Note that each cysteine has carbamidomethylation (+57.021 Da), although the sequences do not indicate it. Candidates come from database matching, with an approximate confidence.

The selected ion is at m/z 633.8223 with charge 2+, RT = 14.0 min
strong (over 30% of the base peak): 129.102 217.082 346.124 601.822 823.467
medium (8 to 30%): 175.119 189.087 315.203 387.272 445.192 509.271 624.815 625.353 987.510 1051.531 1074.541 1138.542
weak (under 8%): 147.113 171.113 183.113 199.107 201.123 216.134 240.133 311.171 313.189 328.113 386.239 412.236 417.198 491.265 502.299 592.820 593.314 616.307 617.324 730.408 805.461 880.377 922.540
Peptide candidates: {"KSSSM(+15.99)LDDVIR": 0.90}
Molecular formula: C51H91N15O20S
Calculated monoisotopic mass: 1265.6286 Da
Precursor error: +1.2 ppm
Share of listed intensity explained: 29%
Cleavages seen: 7 of 10
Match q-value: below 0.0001
Neutral mass: 1265.630 Da
Order not fixed by the main ion series: S3-M5, V9-I10
Peak identities:
- y1, 175.119
- b2-NH3, 199.107
- b2, 216.134
- y3, 387.272
- y4, 502.299
- prec-CH4SO²⁺, 601.822
- y5, 617.324
- prec-H2O²⁺, 624.815
- y6, 730.408
- b8, 880.377
- y9-CH4SO, 987.510
- y10-CH4SO, 1074.541
- y10, 1138.542

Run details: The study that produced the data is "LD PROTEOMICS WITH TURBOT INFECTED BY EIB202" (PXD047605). The sample is from Scophthalmus maximus. Experimental condition: material: liver lipid droplets; time: 48 hours post-injection; treatment: PBS injection (control). The peptides result from digestion with trypsin. Spectra were acquired by HCD fragmentation; the instrument was Q Exactive HF.